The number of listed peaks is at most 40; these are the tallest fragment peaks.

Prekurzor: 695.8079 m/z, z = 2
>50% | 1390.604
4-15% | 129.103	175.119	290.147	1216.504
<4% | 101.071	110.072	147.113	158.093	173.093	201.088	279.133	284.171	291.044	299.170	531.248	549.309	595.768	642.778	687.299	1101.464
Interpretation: AEEERVEEEDR
Probability: 90%
Chemical formula: C54H87N17O26 | Precursor mass error: +0.3 ppm | Intensity explained: 85% | Residues the ladder does not order: A1-E2, E4-E9
Annotated peaks:
y1	175.119
y2	290.147
y8²⁺	531.248
y9²⁺	595.768
b2	201.088
b9	1101.464
b10	1216.504
y1-NH3	158.093
a2	173.093
precursor-NH3²⁺	687.299
precursor	1390.604

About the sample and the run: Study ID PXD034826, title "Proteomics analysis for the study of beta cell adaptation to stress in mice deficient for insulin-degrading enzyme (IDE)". Sample from Mus musculus. Recorded for this sample: strain: NOD; material: pancreatic islets. Proteins were cut into peptides with trypsin. The instrument in this experiment was timsTOF. These are deconvoluted peaks, so an ion of higher charge, the precursor included, can appear at its 1+ m/z.